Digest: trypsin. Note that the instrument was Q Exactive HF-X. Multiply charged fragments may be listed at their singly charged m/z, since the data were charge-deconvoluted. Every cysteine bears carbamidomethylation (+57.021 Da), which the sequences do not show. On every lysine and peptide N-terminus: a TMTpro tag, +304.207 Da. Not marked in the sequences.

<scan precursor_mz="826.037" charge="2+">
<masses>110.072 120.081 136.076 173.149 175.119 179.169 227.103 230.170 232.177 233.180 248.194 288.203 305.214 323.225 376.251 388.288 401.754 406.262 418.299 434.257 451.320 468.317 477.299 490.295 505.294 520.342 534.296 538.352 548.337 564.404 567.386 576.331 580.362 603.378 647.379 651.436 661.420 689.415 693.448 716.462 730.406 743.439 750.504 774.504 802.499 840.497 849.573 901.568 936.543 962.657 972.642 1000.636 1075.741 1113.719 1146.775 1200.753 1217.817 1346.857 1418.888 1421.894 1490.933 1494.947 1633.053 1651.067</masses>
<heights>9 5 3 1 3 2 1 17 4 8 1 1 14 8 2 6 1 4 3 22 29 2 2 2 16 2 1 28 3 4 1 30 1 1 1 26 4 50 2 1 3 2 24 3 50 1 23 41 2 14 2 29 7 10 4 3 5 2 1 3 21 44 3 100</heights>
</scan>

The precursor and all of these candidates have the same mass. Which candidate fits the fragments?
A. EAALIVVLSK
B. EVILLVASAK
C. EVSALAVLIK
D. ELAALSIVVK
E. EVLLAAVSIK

Answer: A
For the b and y ions, the match counts are 18 for A, 4 for B, 5 for C, 8 for D and 9 for E.

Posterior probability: 99%
Peak identities: cleaved tag at 305.214; a1 at 406.262; b1 at 434.257; y1 at 451.320; a2 at 477.299; b2 at 505.294; y2-H2O at 520.342; y2 at 538.352; a3 at 548.337; b3 at 576.331; y3 at 651.436; a4 at 661.420; b4 at 689.415; y4 at 750.504; a5 at 774.504; b5 at 802.499; y5 at 849.573; b6 at 901.568; y6 at 962.657; a7 at 972.642; b7 at 1000.636; y7 at 1075.741; b8 at 1113.719; y8 at 1146.775; b9 at 1200.753; y9 at 1217.817; precursor at 1651.067